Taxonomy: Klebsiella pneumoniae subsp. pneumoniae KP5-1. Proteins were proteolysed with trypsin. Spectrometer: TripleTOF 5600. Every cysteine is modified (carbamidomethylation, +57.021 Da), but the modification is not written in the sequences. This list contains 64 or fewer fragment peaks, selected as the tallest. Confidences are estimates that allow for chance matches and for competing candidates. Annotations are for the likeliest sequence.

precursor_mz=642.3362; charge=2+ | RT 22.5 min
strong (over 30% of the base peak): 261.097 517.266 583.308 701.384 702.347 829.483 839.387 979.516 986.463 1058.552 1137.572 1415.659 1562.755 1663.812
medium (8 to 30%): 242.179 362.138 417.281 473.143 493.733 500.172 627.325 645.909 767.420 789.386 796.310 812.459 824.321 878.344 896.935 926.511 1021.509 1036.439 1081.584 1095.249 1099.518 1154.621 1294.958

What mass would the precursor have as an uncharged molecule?
With 1.00728 as the proton mass, (m/z − 1.00728) × 2 = 1282.658 Da.

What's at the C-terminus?
Lysine, i.e. K.

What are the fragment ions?
517.266 is y(5), 702.347 is y(7) +GQ, 839.387 is y(8) +H, 986.463 is y(9) +F, 493.733 is y(9)^2+, 1099.518 is y(10) +L, 767.420 is b(7), 979.516 is b(9) +PD, 1137.572 is b(11) +SA, 627.325 is y(6)-18, 1081.584 is y(10)-18

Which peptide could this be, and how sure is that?
1. LALFHGQPDSAK (prob. 99%)